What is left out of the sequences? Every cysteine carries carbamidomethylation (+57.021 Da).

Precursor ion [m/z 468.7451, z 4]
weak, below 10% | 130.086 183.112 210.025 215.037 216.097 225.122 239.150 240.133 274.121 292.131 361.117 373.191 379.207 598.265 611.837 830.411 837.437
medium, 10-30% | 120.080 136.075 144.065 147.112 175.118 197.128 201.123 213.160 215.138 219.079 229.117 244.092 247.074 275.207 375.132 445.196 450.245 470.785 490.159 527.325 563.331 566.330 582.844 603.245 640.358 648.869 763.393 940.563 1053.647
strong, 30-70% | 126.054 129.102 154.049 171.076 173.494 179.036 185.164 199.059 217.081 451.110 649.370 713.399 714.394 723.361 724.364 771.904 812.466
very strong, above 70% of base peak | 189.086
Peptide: SEIDMNEIKVFYQKK [firm]
Modified residues: none
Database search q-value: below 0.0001
Organism: Mus musculus
Measured neutral mass: 1870.951 Da
Ions assigned: 120.080 imm. F, 129.102 y(1)-H2O, 130.086 y(1)-NH3, 136.075 imm. Y, 147.112 y(1), 189.086 a(2), 217.081 b(2), 275.207 y(2), 361.117 internal DMN, 375.132 internal MNE, 445.196 b(4), 470.785 y(7)++, 490.159 internal DMNE, 527.325 y(8)++, 566.330 y(4), 582.844 y(9)-H2O++, 640.358 y(10)-NH3++, 648.869 y(10)++, 649.370 y(10)++ iso1, 713.399 y(5), 714.394 y(11)++, 763.393 y(12)-NH3++, 771.904 y(12)++, 812.466 y(6), 940.563 y(7), 1053.647 y(8)
Likely also present: VLCLAGFR, charge 2, m/z 468.26; its peaks: 175.118 y(1), 213.160 b(2), 373.191 b(3), 379.207 y(3), 450.245 y(4), 563.331 y(5), 723.361 y(6)

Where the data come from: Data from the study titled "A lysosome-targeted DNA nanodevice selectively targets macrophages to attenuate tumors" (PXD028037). This sample is of Mus musculus origin. Proteins were digested with trypsin. The instrument in this experiment was Orbitrap Fusion Lumos; ions were fragmented by HCD.